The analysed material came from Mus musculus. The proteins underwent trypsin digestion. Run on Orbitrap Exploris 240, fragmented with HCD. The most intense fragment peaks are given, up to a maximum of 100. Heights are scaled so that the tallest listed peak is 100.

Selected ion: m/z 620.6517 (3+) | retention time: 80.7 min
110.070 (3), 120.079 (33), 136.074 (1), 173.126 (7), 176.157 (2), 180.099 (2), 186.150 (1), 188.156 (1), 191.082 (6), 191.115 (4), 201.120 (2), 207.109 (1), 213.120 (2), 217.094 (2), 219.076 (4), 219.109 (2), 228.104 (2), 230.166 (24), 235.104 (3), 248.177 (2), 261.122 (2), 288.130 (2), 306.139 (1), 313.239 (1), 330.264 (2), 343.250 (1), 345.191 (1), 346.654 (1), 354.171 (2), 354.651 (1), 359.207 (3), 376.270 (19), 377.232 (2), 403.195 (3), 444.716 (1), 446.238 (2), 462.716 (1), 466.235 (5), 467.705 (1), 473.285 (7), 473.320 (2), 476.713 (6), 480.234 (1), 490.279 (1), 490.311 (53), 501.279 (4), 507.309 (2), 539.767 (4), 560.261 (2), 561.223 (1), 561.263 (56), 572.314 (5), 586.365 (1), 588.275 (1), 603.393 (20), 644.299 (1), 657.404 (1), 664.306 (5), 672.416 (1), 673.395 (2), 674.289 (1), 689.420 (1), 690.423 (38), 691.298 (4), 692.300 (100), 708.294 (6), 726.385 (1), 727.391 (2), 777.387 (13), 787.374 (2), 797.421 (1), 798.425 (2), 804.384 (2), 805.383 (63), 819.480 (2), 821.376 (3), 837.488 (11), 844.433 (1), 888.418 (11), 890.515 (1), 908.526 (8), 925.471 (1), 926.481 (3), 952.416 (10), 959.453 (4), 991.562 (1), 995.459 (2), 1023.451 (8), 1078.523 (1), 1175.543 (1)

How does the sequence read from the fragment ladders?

Converting the precursor at m/z 620.6517 (3+) to neutral mass gives 1858.933 Da.

The y series is read from the C-terminus and starts from water plus a proton (19.018):
y1 376.270: +357.252 = K(+229.16)
y2 490.311: +114.041 = N
y3 603.393: +113.082 = L/I
y4 690.423: +87.030 = S
y5 837.488: +147.065 = F
y6 908.526: +71.038 = A
Last y ion to MH+: 951.41 = an unassigned stretch

b ions, from the N-terminus, starting at a proton (1.007):
b1 359.207: +358.200 = E with the terminal +229.16
b2 446.238: +87.031 = S
b3 561.263: +115.025 = D
b4 692.300: +131.037 = M
b5 805.383: +113.083 = L/I
b6 952.416: +147.033 = M(+15.99)
b7 1023.451: +71.035 = A

The matched peptide is (+229.16)-ESDMIM(+15.99)AFSINK(+229.16), calculated mass 1858.957 Da. The ladders do not distinguish L from I.

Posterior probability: 0.99
Peaks accounted for: b4 at 692.300 | b5 at 805.383 | b3 at 561.263 | y2 at 490.311 | y4 at 690.423 | imm. F at 120.079 | intact tag at 230.166 | y3 at 603.393 | y1 at 376.270 | a5 at 777.387 | y5 at 837.488 | b6-CH4SO at 888.418 | b6 at 952.416 | b7 at 1023.451 | y6 at 908.526 | internal-SI-CO at 173.126 | y2-NH3 at 473.285 | internal-M(+15.99)A-CO at 191.082 | a4 at 664.306 | internal-M(+15.99)A at 219.076 | internal-AF-CO at 191.115 | b7-CH4SO at 959.453 | internal-FS at 235.104 | b1 at 359.207 | a7 at 995.459 | internal-AFS-H2O at 288.130 | b5-H2O at 787.374 | b2 at 446.238 | internal-SI at 201.120 | internal-AF at 219.109 | y5-H2O at 819.480 | y4-NH3 at 673.395 | internal-IM(+15.99) at 261.122 | internal-FS-H2O at 217.094 | internal-FS-CO at 207.109 | y4-H2O at 672.416 | internal-AFS at 306.139 | y6-H2O at 890.515 | b4-H2O at 674.289 | y3-NH3 at 586.365 | y7-CH4SO at 991.562